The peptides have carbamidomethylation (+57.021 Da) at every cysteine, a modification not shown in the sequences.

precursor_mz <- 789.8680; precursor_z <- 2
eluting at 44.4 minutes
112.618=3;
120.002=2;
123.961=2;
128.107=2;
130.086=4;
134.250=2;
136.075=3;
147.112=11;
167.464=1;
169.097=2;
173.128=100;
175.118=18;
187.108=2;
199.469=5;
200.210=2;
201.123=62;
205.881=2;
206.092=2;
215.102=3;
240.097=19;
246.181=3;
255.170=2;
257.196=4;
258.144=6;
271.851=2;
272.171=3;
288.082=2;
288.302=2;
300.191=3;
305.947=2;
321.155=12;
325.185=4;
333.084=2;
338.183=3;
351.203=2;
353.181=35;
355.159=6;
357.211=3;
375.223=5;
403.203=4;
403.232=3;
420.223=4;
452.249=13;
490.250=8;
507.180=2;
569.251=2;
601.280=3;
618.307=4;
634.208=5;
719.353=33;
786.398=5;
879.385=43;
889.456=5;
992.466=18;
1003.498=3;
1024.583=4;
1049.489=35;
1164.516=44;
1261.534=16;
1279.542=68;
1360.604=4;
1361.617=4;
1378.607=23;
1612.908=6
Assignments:
147.112  y1
246.181  y2
375.223  y3
490.250  y4
618.307  y5
719.353  y6
879.385  y7
992.466  y8
1049.489  y9
1164.516  y10
1279.542  y11
1378.607  y12
201.123  b2
300.191  b3
130.086  y1-NH3
357.211  y3-H2O
601.280  y5-NH3
1261.534  y11-H2O
1360.604  y12-H2O
569.251  b6-H2O
173.128  a2
187.108  VD-CO internal
215.102  VD internal
288.082  DN(+0.98)G internal
1361.617  y12-H2O iso1
Ranking:
* SIVDN(+0.98)GLCTQDEVK (confidence 0.99)
Mods: deamidation on N5
Chemical formula: C64H107N17O27S
Intensity explained: 71%
Backbone bonds with an ion: 12 of 13
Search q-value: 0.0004
Precursor neutral mass: 1577.721 Da

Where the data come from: This sample is of Schistosoma mansoni origin. Experimental condition: material: esophageal fragment of adult worm; time: adult, 45 days after mouse infection. Digested with trypsin. Measurements were performed with Q Exactive HF as the instrument.